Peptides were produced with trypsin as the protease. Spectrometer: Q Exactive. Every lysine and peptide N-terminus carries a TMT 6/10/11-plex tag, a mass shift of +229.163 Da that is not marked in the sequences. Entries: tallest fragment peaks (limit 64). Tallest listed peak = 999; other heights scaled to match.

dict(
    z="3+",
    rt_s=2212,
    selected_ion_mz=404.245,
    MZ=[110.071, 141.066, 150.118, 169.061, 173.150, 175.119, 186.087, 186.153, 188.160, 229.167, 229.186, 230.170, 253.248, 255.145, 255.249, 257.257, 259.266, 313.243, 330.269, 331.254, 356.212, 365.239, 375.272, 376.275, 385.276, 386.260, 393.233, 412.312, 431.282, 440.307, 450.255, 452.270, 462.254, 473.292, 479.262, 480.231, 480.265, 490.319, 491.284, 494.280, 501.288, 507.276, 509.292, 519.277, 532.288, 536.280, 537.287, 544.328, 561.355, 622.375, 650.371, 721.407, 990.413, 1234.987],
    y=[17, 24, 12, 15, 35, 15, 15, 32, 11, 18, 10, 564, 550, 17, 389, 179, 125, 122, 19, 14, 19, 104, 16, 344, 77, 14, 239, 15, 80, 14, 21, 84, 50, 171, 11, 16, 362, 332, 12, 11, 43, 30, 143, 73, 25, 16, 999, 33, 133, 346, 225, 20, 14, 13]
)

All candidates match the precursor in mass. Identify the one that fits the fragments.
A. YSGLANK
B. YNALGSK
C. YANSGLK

(A)
b and y ions that find a matching peak: 8 for A, 3 for B and 2 for C.

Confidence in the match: near certain
Ions assigned:
AN internal: 186.09
cleaved tag: 230.17
a1: 365.24
y1: 376.28
b1: 393.23
a2: 452.27
b2-18: 462.25
y2-17: 473.29
b2: 480.27
y2: 490.32
a3: 509.29
b3-18: 519.28
b3: 537.29
y3-17: 544.33
y3: 561.36
a4: 622.38
b4: 650.37
b5: 721.41